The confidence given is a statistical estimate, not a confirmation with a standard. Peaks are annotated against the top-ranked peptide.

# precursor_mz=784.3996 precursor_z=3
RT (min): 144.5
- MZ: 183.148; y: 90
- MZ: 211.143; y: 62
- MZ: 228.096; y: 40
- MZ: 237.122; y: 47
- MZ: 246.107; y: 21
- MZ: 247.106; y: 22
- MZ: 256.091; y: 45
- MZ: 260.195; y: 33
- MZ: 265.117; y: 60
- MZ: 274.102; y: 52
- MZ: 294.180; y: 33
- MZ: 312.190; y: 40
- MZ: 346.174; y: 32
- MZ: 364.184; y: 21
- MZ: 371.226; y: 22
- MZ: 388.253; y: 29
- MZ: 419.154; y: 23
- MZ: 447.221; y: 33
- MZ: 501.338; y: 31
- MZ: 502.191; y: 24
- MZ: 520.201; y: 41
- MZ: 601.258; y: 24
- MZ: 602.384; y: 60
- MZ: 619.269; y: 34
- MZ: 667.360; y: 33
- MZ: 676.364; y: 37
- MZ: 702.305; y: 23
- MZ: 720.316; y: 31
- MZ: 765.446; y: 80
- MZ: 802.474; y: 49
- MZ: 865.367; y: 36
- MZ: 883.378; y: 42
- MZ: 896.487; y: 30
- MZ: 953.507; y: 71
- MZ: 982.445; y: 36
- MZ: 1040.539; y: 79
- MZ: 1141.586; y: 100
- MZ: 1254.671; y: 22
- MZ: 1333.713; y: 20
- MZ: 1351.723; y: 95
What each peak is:
260.195 → y2 +LK
388.253 → y3 +Q
501.338 → y4 +L
602.384 → y5 +T
765.446 → y6 +Y
896.487 → y7 +M
953.507 → y8 +G
1040.539 → y9 +S
1141.586 → y10 +T
1254.671 → y11 +L
1351.723 → y12 +P
676.364 → y12++
274.102 → b3 +DGT
371.226 → y3-NH3
1333.713 → y12-H2O
667.360 → y12-H2O++
256.091 → b3-H2O
419.154 → b4-H2O
520.201 → b5-H2O
619.269 → b6-H2O
720.316 → b7-H2O
883.378 → b8-H2O
982.445 → b9-H2O
246.107 → a3
183.148 → internal PL-CO
211.143 → internal PL
237.122 → internal TY-CO
247.106 → internal TY-H2O
265.117 → internal TY
294.180 → internal PLT-H2O
312.190 → internal PLT
346.174 → internal YTV-H2O
364.184 → internal YTV
Proposed peptide: DGTYTVTYVPLTSGMYTLQLK [high, 99%]
Modified residues: none | Chemical formula: C107H167N23O34S | Calculated monoisotopic mass: 2350.1767 Da | Mass error: +0.1 ppm | Share of listed intensity explained: 87% | Bonds covered: 12 of 20 | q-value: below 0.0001 | Taxon: Sparus aurata | Observed mass: 2350.177 Da | Order not fixed by the main ion series: D1-T3, Y4-V9, L20-K21

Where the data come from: In terms of species, the sample is from Sparus aurata. The sample: material: skin mucus; treatment: hypoxia. Proteins were cut into peptides with trypsin. Which instrument? Q Exactive.